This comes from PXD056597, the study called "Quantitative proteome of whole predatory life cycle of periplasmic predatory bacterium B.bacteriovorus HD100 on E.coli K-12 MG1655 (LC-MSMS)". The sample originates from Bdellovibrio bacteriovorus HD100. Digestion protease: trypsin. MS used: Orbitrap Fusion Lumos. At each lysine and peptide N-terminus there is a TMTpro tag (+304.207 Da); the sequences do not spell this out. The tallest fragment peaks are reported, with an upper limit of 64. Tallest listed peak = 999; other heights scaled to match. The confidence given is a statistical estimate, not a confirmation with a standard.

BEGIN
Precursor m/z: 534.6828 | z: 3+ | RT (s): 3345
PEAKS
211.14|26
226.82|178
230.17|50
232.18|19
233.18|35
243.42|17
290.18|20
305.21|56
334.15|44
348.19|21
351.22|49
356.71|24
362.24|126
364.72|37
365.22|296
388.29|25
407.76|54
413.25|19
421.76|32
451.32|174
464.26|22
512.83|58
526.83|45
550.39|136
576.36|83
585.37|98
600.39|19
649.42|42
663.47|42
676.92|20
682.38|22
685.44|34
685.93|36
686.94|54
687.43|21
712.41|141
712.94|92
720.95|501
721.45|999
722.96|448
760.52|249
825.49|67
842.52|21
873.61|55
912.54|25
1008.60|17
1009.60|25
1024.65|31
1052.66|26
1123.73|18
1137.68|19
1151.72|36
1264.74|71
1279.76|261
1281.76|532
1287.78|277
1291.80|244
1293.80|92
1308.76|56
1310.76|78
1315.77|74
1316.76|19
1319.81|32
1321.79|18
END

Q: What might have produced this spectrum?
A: GPNRIPIVK
Probability: 99%

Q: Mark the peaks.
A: cleaved tag at 305.21, b4-NH3 2+ at 356.71, b1 at 362.24, b4 2+ at 365.22, b5-NH3 2+ at 413.25, b5 2+ at 421.76, y1 at 451.32, b7 2+ at 526.83, y2 at 550.39, b8 2+ at 576.36, y3 at 663.47, b4-NH3 at 712.41, y4 at 760.52, b5-NH3 at 825.49, b5 at 842.52, y5 at 873.61, b7 at 1052.66, a8 at 1123.73, b8 at 1151.72

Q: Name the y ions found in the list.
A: y1, y2, y3, y4 and y5.

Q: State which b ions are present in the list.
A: b1, b4, b5, b7 and b8.

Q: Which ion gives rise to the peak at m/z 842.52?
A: The peak at m/z 842.52 comes from b5, that is, the first 5 residues (GPNRI), charge 1+.